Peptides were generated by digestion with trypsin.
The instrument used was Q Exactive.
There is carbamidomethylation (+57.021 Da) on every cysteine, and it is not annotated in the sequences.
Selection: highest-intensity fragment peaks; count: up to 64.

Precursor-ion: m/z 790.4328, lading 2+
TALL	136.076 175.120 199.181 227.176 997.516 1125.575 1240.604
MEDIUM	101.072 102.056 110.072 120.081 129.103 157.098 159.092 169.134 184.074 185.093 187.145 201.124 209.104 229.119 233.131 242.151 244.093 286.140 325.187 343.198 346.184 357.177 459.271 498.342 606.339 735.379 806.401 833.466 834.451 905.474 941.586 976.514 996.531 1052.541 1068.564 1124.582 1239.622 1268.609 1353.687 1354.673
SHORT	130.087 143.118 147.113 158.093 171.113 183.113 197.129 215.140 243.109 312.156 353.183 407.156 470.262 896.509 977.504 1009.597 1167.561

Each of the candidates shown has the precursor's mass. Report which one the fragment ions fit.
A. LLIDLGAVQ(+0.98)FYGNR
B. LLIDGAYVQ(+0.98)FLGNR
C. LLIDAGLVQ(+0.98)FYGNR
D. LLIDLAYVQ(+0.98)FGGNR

B - LLIDGAYVQ(+0.98)FLGNR. Matched b and y ions: 6 for A, 11 for B, 7 for C and 6 for D.

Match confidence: high
Peak assignments:
* 120.08 = immonium F
* 136.08 = immonium Y
* 143.12 = int(LG-CO)
* 158.09 = y_1-NH3
* 171.11 = int(LG)
* 175.12 = y_1
* 199.18 = a_2
* 201.12 = int(ID-CO)
* 227.18 = b_2
* 229.12 = int(ID)
* 244.09 = int(DGA)
* 286.14 = int(IDG)
* 346.18 = y_3
* 357.18 = int(IDGA)
* 407.16 = int(DGAY)
* 459.27 = y_4
* 606.34 = y_5
* 735.38 = y_6
* 834.45 = y_7
* 997.52 = y_8
* 1125.58 = y_10
* 1240.60 = y_11
* 1353.69 = y_12